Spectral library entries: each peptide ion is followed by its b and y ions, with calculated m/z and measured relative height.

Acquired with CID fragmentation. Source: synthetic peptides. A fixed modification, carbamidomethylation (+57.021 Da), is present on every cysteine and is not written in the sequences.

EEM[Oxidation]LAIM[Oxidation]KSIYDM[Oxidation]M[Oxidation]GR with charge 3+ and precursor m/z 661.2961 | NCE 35
[1178.580 3] [b10+]
[1065.495 2] [b9+]
[1004.418 3] [y8+]
[917.386 9] [y7+]
[904.385 2] [b15++]
[875.874 4] [b14++]
[862.398 13] [y14++]
[850.369 3] [b7+]
[804.302 100] [y6+]
[802.356 4] [b13++]
[788.880 14] [y13++]
[732.338 32] [y12++]
[728.839 4] [b12++]
[703.333 4] [b6+]
[696.820 44] [y11++]
[671.325 3] [b11++]
[641.238 35] [y5+]
[640.278 70] [y10++]
[590.249 10] [b5+]
[589.793 9] [b10++]
[566.760 20] [y9++]
[533.251 10] [b9++]
[526.211 9] [y4+]
[519.212 5] [b4+]
[502.712 5] [y8++]
[489.735 4] [b8++]
[459.196 5] [y7++]
[406.128 2] [b3+]
[402.654 30] [y6++]
[379.176 3] [y3+]
[321.123 2] [y5++]
[263.609 1] [y4++]
[259.092 1] [b2+]
[232.140 2] [y2+]

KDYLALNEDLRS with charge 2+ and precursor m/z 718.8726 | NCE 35
[1308.643 27] [y11+]
[1193.616 22] [y10+]
[1175.594 4] [b10+]
[1062.510 89] [b9+]
[1030.553 18] [y9+]
[947.483 5] [b8+]
[917.469 70] [y8+]
[846.432 51] [y7+]
[818.441 3] [b7+]
[733.348 37] [y6+]
[704.398 20] [b6+]
[666.351 38] [b11++]
[619.305 11] [y5+]
[591.314 17] [b5+]
[520.277 11] [b4+]
[490.262 10] [y4+]
[474.245 2] [b8++]
[409.724 1] [b7++]
[407.193 5] [b3+]
[375.235 100] [y3+]
[262.151 3] [y2+]
[244.129 10] [b2+]

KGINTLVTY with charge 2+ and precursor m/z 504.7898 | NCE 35
[827.499 67] [b8+]
[726.451 100] [b7+]
[627.382 12] [b6+]
[596.329 2] [y5+]
[514.298 2] [b5+]
[495.281 51] [y4+]
[414.253 20] [b8++]
[413.251 21] [b4+]
[382.197 7] [y3+]
[363.729 2] [b7++]
[283.129 76] [y2+]
[182.081 36] [y1+]

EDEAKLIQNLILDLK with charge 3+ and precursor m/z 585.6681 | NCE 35
[956.578 4] [y8+]
[927.478 1] [b8+]
[828.519 30] [y7+]
[813.477 1] [y14++]
[799.420 2] [b7+]
[755.964 12] [y13++]
[748.404 4] [b13++]
[714.476 9] [y6+]
[690.890 7] [b12++]
[655.924 12] [y11++]
[634.348 5] [b11++]
[601.392 100] [y5+]
[577.806 7] [b10++]
[535.334 3] [y9++]
[521.264 6] [b9++]
[488.308 62] [y4+]
[478.792 17] [y8++]
[464.243 1] [b8++]
[414.763 4] [y7++]
[375.224 9] [y3+]
[301.200 3] [y5++]
[260.197 9] [y2+]

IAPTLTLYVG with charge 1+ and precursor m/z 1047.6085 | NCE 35
[972.576 100] [b9+]
[873.508 52] [b8+]
[863.487 19] [y8+]
[710.445 19] [b7+]
[665.387 2] [y6+]
[597.361 7] [b6+]
[552.303 1] [y5+]
[496.313 1] [b5+]

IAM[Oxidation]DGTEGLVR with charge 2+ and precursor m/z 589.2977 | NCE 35
[1064.504 5] [y10+]
[1003.477 8] [b10+]
[993.467 15] [y9+]
[904.408 10] [b9+]
[846.432 42] [y8+]
[791.324 4] [b8+]
[734.303 10] [b7+]
[731.405 35] [y7+]
[674.383 16] [y6+]
[605.260 4] [b6+]
[573.336 28] [y5+]
[532.756 44] [y10++]
[504.212 8] [b5+]
[497.237 100] [y9++]
[447.191 19] [b4+]
[444.293 35] [y4+]
[423.719 2] [y8++]
[387.271 8] [y3+]
[337.695 3] [y6++]
[332.164 12] [b3+]
[274.187 19] [y2+]
[185.128 3] [b2+]
[175.119 9] [y1+]

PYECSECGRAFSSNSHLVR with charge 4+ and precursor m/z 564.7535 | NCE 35
[998.442 3] [y17++]
[935.368 11] [b16++]
[933.920 22] [y16++]
[926.302 3] [b7+]
[899.469 5] [y8+]
[866.838 5] [b15++]
[853.905 29] [y15++]
[823.322 9] [b14++]
[810.389 58] [y14++]
[766.271 5] [b6+]
[745.868 20] [y13++]
[725.405 8] [y6+]
[722.785 4] [b12++]
[720.318 68] [y18+++]
[694.632 7] [b18+++]
[679.269 8] [b11++]
[665.852 100] [y12++]
[661.609 17] [b17+++]
[637.229 3] [b5+]
[623.914 8] [b16+++]
[622.949 25] [y16+++]
[611.362 12] [y5+]
[605.734 4] [b10++]
[570.216 3] [b9++]
[559.291 8] [y10++]
[550.197 29] [b4+]
[540.595 30] [y14+++]
[524.330 49] [y4+]
[523.773 39] [y9++]
[497.581 21] [y13+++]
[450.238 5] [y8++]
[444.237 5] [y12+++]
[425.230 1] [y11+++]
[406.722 5] [y7++]
[390.166 11] [b3+]
[387.271 17] [y3+]
[363.206 3] [y6++]
[306.185 4] [y5++]
[274.187 5] [y2+]
[262.669 8] [y4++]
[261.123 14] [b2+]
[175.119 3] [y1+]

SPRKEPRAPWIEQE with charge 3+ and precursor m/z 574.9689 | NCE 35
[801.378 1] [y6+]
[788.423 63] [b13++]
[769.907 4] [y12++]
[724.394 100] [b12++]
[659.873 75] [b11++]
[603.331 18] [b10++]
[598.331 2] [b5+]
[563.288 10] [y9++]
[518.246 3] [y4+]
[514.762 2] [y8++]
[510.291 1] [b9++]
[461.764 2] [b8++]
[426.246 4] [b7++]
[405.162 2] [y3+]
[276.119 4] [y2+]

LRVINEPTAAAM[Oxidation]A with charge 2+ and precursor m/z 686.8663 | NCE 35
[1136.642 40] [b11+]
[1103.540 5] [y11+]
[1065.605 41] [b10+]
[1004.472 2] [y10+]
[994.568 30] [b9+]
[923.531 11] [b8+]
[891.388 10] [y9+]
[822.483 2] [b7+]
[777.345 5] [y8+]
[725.430 42] [b6+]
[648.302 37] [y7+]
[642.342 100] [b12++]
[630.324 2] [y12++]
[596.388 12] [b5+]
[568.825 22] [b11++]
[551.249 2] [y6+]
[533.306 5] [b10++]
[482.345 11] [b4+]
[450.202 5] [y5+]
[379.165 8] [y4+]
[369.261 2] [b3+]
[308.127 12] [y3+]
[270.192 3] [b2+]
[237.090 11] [y2+]